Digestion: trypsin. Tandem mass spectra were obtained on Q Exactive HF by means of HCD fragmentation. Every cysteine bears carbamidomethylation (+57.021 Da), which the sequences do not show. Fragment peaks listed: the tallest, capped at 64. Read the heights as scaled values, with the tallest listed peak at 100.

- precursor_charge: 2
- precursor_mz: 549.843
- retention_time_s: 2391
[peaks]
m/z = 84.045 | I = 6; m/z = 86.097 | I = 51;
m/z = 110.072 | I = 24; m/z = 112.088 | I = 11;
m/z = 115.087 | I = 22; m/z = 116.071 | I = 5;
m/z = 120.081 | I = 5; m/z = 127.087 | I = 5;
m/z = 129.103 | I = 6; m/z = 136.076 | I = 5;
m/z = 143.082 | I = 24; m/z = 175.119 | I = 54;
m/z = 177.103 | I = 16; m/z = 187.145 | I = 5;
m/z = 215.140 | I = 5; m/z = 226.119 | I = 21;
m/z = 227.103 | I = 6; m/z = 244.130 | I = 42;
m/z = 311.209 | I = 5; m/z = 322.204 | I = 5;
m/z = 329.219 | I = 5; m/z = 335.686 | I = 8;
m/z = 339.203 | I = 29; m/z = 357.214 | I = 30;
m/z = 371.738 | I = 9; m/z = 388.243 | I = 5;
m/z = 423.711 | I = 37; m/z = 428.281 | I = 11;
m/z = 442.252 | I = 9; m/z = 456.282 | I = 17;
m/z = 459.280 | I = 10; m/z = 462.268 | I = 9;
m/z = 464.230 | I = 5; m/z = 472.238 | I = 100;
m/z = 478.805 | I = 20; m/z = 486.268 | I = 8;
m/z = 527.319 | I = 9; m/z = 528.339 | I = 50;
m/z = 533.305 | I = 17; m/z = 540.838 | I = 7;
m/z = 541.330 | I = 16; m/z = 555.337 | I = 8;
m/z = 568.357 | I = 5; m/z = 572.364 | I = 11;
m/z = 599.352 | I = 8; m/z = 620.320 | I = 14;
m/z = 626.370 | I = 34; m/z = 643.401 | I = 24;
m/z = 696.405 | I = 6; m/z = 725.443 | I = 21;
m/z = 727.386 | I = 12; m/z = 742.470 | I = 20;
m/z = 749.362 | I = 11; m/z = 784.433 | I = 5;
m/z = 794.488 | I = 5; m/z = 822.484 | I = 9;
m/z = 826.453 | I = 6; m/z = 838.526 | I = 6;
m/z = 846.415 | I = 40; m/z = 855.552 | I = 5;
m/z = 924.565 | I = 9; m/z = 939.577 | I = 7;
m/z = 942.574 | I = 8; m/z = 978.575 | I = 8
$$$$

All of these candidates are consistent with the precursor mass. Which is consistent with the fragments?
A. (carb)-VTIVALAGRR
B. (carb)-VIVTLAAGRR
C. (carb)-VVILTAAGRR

A, that is, (carb)-VTIVALAGRR.

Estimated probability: 90%
Peak labels: 175.12 is y(1); 388.24 is y(3); 459.28 is y(4); 572.36 is y(5); 643.40 is y(6); 322.20 is y(6)²⁺; 742.47 is y(7); 371.74 is y(7)²⁺; 855.55 is y(8); 428.28 is y(8)²⁺; 478.81 is y(9)²⁺; 143.08 is b(1); 244.13 is b(2); 357.21 is b(3); 456.28 is b(4); 527.32 is b(5); 924.57 is b(9); 442.25 is y(4)-NH3; 555.34 is y(5)-NH3; 626.37 is y(6)-NH3; 725.44 is y(7)-NH3; 838.53 is y(8)-NH3; 939.58 is y(9)-NH3; 226.12 is b(2)-H2O; 339.20 is b(3)-H2O; 115.09 is a(1); 329.22 is a(3); 540.84 is precursor-H2O²⁺; 541.33 is precursor-NH3²⁺; 187.15 is internal TI-CO; 215.14 is internal TI; 86.10 is imm(L/I); 112.09 is imm(R-NH3)